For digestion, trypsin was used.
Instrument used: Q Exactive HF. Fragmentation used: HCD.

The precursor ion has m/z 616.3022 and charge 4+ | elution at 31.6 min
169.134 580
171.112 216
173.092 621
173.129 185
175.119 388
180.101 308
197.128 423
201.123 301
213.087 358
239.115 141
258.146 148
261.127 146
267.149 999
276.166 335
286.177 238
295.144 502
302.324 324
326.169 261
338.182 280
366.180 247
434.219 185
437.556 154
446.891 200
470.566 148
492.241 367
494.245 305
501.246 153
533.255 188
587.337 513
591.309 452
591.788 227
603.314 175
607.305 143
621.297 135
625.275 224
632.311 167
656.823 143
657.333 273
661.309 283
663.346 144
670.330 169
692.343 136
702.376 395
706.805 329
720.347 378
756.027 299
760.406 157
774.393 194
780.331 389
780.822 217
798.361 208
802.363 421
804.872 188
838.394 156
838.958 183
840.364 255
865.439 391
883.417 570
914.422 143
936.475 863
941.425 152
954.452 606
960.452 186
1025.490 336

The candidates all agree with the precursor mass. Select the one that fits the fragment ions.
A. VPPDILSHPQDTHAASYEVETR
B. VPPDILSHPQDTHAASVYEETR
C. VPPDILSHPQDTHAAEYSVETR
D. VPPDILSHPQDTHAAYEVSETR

Choose D, VPPDILSHPQDTHAAYEVSETR. Tally of matched b and y ions: 10 for A, 10 for B, 11 for C and 13 for D.

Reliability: very strong, 99%
Assigned peaks:
  169.13 a2
  175.12 y1
  197.13 b2
  276.17 y2
  326.17 int(PDI)
  338.18 int(LSH)
  492.24 y4
  591.31 y5
  591.79 b11-NH3²⁺
  632.31 y11²⁺
  663.35 int(PDILSH)
  720.35 y6
  756.03 y20³⁺
  802.36 y14²⁺
  883.42 y7
  914.42 y16²⁺
  954.45 y8
  1025.49 y9